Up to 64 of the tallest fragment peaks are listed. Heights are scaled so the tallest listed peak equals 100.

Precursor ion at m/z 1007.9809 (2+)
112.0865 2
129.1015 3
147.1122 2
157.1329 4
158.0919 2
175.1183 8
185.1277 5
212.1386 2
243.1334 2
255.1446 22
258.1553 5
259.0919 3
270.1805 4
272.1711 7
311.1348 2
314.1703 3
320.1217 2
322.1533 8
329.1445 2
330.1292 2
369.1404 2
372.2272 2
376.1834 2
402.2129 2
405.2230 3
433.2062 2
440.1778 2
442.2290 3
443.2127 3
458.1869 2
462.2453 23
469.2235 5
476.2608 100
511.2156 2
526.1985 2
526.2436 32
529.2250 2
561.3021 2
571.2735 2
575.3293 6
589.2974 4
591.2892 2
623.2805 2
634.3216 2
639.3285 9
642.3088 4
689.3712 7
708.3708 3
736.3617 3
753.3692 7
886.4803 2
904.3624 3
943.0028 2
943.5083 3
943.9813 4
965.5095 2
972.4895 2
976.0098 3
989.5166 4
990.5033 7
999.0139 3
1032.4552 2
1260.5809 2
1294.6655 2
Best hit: AIEEAGAIDLKC(triox)NIGFM(ox)R - 90%
Modifications: trioxidation on C12 and oxidation on M17 | Intensity explained: 42% | Bonds covered: 13 of 17 | Observed mass: 2013.947 Da
Peak annotations:
112.0865 2 immonium R-NH3
129.1015 3 unassigned
147.1122 2 unassigned
157.1329 4 a_2
158.0919 2 y_1-NH3
175.1183 8 y_1
185.1277 5 b_2
212.1386 2 unassigned
243.1334 2 unassigned
255.1446 22 unassigned
258.1553 5 y_2-CH4SO
259.0919 3 unassigned
270.1805 4 unassigned
272.1711 7 unassigned
311.1348 2 unassigned
314.1703 3 b_3
320.1217 2 unassigned
322.1533 8 y_2
329.1445 2 internal EAGA
330.1292 2 internal EEA
369.1404 2 unassigned
372.2272 2 unassigned
376.1834 2 unassigned
402.2129 2 unassigned
405.2230 3 y_3-CH4SO
433.2062 2 unassigned
440.1778 2 unassigned
442.2290 3 unassigned
443.2127 3 b_4
458.1869 2 unassigned
462.2453 23 y_4-CH4SO
469.2235 5 y_3
476.2608 100 unassigned
511.2156 2 unassigned
526.1985 2 unassigned
526.2436 32 y_4
529.2250 2 unassigned
561.3021 2 unassigned
571.2735 2 b_6
575.3293 6 y_5-CH4SO
589.2974 4 unassigned
591.2892 2 unassigned
623.2805 2 b_12-NH3^2+
634.3216 2 unassigned
639.3285 9 y_5
642.3088 4 b_7
689.3712 7 y_6-CH4SO
708.3708 3 unassigned
736.3617 3 b_14-H2O^2+
753.3692 7 y_6
886.4803 2 unassigned
904.3624 3 y_7
943.0028 2 unassigned
943.5083 3 unassigned
943.9813 4 unassigned
965.5095 2 unassigned
972.4895 2 unassigned
976.0098 3 unassigned
989.5166 4 unassigned
990.5033 7 unassigned
999.0139 3 unassigned
1032.4552 2 y_8
1260.5809 2 unassigned
1294.6655 2 unassigned

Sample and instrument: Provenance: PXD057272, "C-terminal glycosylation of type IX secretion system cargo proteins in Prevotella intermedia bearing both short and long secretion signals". The sample comes from Prevotella intermedia ATCC 25611 = DSM 20706. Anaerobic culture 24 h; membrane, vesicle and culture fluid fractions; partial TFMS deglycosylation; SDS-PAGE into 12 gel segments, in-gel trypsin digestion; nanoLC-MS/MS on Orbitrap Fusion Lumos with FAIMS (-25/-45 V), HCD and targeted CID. The sample: strain: ATCC 25611; medium: brain-heart infusion and tryptic soy broth with hemin, vitamin K and cysteine; time: 24 h growth. Proteins were digested with trypsin. Acquisition instrument: Orbitrap Fusion Lumos.